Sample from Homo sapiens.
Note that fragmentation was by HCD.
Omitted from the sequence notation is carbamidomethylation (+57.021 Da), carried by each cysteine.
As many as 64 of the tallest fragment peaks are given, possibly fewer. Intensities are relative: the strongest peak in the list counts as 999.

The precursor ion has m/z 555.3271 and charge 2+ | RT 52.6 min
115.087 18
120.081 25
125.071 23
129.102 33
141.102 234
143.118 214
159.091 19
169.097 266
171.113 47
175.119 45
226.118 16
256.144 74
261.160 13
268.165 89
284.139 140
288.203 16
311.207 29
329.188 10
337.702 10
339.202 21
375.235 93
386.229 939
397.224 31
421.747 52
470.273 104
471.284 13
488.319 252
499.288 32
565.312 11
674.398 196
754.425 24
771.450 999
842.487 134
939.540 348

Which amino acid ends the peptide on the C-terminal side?
Arginine [R].

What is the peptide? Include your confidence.
GLPAPWISLR
ID confidence: 99%

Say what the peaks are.
y1: 175.119
y2: 288.203
y3: 375.235
y4: 488.319
y5: 674.398
y5++: 337.702
y6: 771.450
y6++: 386.229
y7: 842.487
y7++: 421.747
y8: 939.540
y8++: 470.273
b2: 171.113
b3: 268.165
b4: 339.202
y5-NH3++: 329.188
y6-NH3: 754.425
a2: 143.118
a4: 311.207
int. PA-CO: 141.102
int. PA: 169.097
int. PW-CO: 256.144
int. PW: 284.139
int. PWI: 397.224
int. PAPWI: 565.312
W immonium: 159.091

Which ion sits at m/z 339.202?
m/z 339.202 corresponds to b4, i.e. the first 4 residues (GLPA), charge 1+.